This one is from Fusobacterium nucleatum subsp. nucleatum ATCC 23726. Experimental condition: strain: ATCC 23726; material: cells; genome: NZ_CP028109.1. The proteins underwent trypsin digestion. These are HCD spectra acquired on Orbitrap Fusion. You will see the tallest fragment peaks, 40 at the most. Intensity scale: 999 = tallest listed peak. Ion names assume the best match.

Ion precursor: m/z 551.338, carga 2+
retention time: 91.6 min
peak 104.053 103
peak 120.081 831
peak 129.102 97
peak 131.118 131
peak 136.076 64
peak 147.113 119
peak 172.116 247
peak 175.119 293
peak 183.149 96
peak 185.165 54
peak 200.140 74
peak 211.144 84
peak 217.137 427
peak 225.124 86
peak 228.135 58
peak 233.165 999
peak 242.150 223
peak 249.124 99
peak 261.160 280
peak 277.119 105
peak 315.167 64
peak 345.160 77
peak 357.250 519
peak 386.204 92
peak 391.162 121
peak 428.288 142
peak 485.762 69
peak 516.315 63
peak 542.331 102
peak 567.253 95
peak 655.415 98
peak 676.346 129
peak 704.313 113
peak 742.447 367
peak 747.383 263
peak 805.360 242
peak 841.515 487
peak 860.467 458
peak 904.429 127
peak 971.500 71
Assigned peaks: [(120.081, "Imm-F"), (129.102, "y1-H2O"), (147.113, "y1"), (183.149, "internal-PI-CO"), (200.140, "internal-LN-CO"), (211.144, "internal-PI"), (228.135, "internal-LN"), (233.165, "a2"), (261.160, "b2"), (315.167, "internal-SLN"), (357.250, "y3"), (386.204, "internal-SLNA"), (428.288, "y4"), (542.331, "y5"), (655.415, "y6"), (742.447, "y7"), (841.515, "y8")]
Sequence: FIVSLNAPIK, 0.99
Backbone bonds with an ion: 7 of 9
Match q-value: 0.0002
Organism: Fusobacterium nucleatum